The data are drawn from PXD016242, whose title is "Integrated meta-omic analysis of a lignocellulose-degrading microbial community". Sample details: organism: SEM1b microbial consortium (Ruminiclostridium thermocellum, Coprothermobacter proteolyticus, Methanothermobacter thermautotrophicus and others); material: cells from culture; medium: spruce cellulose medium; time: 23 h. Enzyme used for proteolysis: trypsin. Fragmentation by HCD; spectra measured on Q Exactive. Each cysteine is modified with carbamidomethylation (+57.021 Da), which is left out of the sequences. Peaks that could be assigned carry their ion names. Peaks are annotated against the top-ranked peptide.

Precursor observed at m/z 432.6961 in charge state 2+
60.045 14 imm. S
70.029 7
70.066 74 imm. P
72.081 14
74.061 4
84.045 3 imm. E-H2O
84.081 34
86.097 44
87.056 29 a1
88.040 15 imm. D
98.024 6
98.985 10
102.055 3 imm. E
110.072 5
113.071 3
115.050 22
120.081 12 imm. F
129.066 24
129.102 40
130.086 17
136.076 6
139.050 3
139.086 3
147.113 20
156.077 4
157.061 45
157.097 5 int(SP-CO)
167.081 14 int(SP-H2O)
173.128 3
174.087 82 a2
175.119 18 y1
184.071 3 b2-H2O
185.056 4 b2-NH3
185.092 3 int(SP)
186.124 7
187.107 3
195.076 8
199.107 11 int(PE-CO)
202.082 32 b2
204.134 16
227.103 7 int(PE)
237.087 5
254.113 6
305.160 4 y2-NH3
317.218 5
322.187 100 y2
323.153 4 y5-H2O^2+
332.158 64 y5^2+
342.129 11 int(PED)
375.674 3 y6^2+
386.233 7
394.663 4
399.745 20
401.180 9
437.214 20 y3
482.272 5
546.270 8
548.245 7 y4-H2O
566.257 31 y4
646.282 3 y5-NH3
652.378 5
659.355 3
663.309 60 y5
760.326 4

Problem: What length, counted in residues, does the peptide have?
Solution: Residue count: 7.

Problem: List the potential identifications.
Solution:
1. NSPEDFR (99%)

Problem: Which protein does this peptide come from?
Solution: Spore coat protein, CotS family (Cthe_1083, A3DED6, Acetivibrio thermocellus), residues 106 to 112; the same sequence is also encoded elsewhere (other genes: 1).

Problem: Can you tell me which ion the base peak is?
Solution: The identity of the m/z 322.187 peak is y2: the last 2 residues (FR), charge 1+.